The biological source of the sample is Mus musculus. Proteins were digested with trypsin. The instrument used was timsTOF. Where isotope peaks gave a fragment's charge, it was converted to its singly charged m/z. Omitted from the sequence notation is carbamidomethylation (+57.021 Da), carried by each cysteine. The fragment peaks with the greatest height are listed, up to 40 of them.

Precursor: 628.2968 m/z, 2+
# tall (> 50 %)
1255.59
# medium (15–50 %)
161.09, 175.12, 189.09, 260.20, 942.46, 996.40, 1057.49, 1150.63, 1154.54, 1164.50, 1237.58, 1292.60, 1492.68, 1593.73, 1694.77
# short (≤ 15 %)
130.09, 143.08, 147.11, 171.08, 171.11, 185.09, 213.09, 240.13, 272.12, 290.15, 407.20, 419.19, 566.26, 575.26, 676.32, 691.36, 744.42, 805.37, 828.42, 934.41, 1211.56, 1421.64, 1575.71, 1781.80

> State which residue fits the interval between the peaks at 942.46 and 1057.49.
Gap 115.03: aspartate (D), residue mass 115.03.

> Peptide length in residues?
Number of residues: 12.

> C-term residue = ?
The residue is lysine (K).

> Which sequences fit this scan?
TPDGGHSSQEIK [secure]

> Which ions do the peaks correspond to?
- y1, 147.11
- y2, 260.20
- y6, 691.36
- y7, 828.42
- y9, 942.46
- y10, 1057.49
- y11, 1154.54
- b10, 996.40
- y1-NH3, 130.09
- a2, 171.11
- precursor, 1255.59

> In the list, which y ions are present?
y1, y2, y6, y7, y9, y10 and y11.

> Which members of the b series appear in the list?
b10.

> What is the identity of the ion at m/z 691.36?
That peak, m/z 691.36, is y6: the last 6 residues (SSQEIK), charge 1+.

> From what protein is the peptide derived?
Rap1 GTPase-activating protein 2 (Rap1gap2, Q5SVL6), residues 574 to 585.